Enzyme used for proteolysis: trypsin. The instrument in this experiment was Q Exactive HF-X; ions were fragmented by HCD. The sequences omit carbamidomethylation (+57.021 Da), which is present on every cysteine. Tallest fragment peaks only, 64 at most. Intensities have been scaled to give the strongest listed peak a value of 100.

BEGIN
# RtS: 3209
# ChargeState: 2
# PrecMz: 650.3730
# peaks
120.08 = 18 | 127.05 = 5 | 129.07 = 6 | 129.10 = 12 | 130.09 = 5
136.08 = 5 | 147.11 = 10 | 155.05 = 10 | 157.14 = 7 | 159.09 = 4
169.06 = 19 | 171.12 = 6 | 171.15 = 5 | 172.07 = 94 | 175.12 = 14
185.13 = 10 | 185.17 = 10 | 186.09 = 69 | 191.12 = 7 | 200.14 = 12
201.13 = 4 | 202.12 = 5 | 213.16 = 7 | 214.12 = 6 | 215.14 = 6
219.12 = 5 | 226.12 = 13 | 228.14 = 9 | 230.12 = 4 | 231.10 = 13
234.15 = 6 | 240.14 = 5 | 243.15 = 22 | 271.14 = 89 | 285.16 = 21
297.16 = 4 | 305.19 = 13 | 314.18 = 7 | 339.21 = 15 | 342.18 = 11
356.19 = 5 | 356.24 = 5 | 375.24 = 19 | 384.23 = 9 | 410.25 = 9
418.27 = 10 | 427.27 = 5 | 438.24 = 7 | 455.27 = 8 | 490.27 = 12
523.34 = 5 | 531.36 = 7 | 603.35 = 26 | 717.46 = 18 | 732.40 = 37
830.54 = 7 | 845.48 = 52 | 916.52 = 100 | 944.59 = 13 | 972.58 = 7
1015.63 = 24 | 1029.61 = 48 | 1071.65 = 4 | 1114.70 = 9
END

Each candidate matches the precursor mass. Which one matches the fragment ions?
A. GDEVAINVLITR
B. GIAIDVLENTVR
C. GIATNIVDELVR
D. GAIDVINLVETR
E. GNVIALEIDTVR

E fits best. How many b and y ions does each candidate match? 1 for A, 3 for B, 2 for C, 2 for D and 12 for E.

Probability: 0.90
Identified fragments:
916.52,y8
172.07,b2
271.14,b3
845.48,y7
1029.61,y9
732.40,y6
603.35,y5
243.15,a3
375.24,y3
175.12,y1
490.27,y4
185.17,internal-VI-CO
155.05,b2-NH3
185.13,internal-IA
384.23,b4
455.27,b5
438.24,b5-NH3
213.16,internal-VI
157.14,internal-IA-CO
214.12,internal-NV
427.27,a5
201.13,internal-TV
Likely co-fragmented peptide: GQVANLSVLIASK/2 at m/z 650.40, with y1 147.11, b2 186.09, y2 234.15, b3 285.16, y3 305.19, y4 418.27, y5 531.36, y7 717.46, y8 830.54, y9 944.59, y10 1015.63, y11 1114.70